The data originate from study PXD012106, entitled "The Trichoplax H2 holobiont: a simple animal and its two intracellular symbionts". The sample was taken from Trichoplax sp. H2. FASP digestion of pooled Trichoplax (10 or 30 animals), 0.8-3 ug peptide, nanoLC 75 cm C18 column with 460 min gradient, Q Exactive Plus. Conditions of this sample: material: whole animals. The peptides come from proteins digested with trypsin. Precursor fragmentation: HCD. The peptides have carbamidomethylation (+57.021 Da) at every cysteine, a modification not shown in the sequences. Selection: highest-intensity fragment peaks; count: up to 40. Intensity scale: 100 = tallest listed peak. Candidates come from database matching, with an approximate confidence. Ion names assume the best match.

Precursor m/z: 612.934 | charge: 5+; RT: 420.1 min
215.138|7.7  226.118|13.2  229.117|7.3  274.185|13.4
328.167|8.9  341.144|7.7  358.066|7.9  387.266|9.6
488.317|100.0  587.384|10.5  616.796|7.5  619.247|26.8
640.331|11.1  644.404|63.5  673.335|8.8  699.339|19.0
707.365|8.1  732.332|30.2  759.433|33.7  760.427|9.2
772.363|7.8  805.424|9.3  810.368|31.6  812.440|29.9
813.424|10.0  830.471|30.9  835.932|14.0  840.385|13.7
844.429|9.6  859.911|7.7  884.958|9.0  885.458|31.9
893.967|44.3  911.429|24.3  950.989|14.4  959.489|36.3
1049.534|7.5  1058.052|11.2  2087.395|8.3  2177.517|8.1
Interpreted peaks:
mz,ion
215.138,internal LT
229.117,internal VE
274.185,y(2)
387.266,y(3)
488.317,y(4)
587.384,y(5)
644.404,y(6)
759.433,y(7)
830.471,y(8)
844.429,b(14)++
884.958,b(15)-H2O++
885.458,b(15)-NH3++
893.967,b(15)++
959.489,b(16)++
Best candidate: QLNSIIKDDERVEFVMLTVADGVTLVR - 90%
PTMs: none | Molecular formula: C134H226N36O43S | Calculated mass: 3059.6325 Da | Explained intensity: 53% | Bonds covered: 10 of 26 | Source protein: Caffeoyl-CoA O-methyltransferase (TRIADDRAFT_33791, B3SD99) | Residues the ladder does not order: Q1-F14, L17-V19, V26-R27